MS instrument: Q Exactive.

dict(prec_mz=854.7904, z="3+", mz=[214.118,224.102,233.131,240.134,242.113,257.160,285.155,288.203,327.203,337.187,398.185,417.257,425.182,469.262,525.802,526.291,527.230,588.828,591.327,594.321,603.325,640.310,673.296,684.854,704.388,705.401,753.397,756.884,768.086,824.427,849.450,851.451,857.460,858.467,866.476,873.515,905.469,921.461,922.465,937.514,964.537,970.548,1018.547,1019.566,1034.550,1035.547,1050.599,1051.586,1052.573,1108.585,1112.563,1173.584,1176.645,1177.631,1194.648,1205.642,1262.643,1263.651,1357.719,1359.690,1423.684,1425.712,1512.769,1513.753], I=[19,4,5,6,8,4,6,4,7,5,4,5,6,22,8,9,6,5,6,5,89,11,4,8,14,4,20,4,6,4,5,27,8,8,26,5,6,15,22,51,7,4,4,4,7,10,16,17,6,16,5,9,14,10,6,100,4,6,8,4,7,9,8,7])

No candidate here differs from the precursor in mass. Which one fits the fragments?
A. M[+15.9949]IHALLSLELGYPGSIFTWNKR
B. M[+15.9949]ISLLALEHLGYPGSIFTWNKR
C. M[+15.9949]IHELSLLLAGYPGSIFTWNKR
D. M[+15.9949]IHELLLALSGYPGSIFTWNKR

Answer: D
Series b and y, matched ions: 14 for A, 13 for B, 17 for C and 25 for D.

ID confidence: very strong
Ions assigned: 224.10 = int. PGS-H2O; 233.13 = a2; 242.11 = int. PGS; 398.19 = b3; 417.26 = y3; 469.26 = b8++; 525.80 = b9++; 526.29 = y8++; 527.23 = b4; 588.83 = b11-H2O++; 594.32 = y10-H2O++; 603.33 = y4; 640.31 = b5; 684.85 = y11++; 704.39 = y5; 705.40 = y5 13C; 753.40 = b6; 756.88 = y13++; 768.09 = y20+++; 851.45 = y6; 866.48 = b7; 873.52 = b8-CH4SO; 905.47 = y16++; 937.51 = b8; 964.54 = y7; 1034.55 = y8-NH3; 1050.60 = b9; 1051.59 = y8; 1052.57 = y8 13C; 1108.59 = y9; 1176.65 = b11-H2O; 1177.63 = b11-H2O 13C; 1194.65 = b11; 1205.64 = y10; 1357.72 = b12; 1425.71 = y12; 1512.77 = y13; 1513.75 = y13 13C